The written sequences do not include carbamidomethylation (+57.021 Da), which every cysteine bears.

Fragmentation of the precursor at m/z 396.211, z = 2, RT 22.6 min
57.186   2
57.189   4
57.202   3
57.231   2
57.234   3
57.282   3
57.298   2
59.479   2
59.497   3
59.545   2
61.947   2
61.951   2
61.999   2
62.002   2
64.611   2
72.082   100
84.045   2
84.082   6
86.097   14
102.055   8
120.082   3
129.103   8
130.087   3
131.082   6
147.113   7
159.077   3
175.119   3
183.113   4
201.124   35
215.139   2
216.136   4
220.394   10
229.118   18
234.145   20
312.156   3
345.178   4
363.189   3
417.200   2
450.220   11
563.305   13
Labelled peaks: 147.11: y1; 234.15: y2; 363.19: y3; 450.22: y4; 563.31: y5; 229.12: b2; 129.10: y1-18; 130.09: y1-17; 216.14: y2-18; 345.18: y3-18; 201.12: a2; 417.20: internal-LSES; 72.08: immonium V; 84.05: immonium E-18; 84.08: immonium K-17; 86.10: immonium L/I; 102.06: immonium E
Hits:
1. VELSESK, high
Theoretical neutral mass: 790.4072 Da
Matched intensity: 79%
Residues the ladder does not order: V1-E2

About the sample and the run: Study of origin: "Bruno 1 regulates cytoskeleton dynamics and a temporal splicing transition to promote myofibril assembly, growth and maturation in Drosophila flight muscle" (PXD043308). The biological material was derived from Drosophila melanogaster. Sample conditions: material: flight muscle. Proteolysis: trypsin. The instrument was Q Exactive HF, and the fragmentation method was HCD.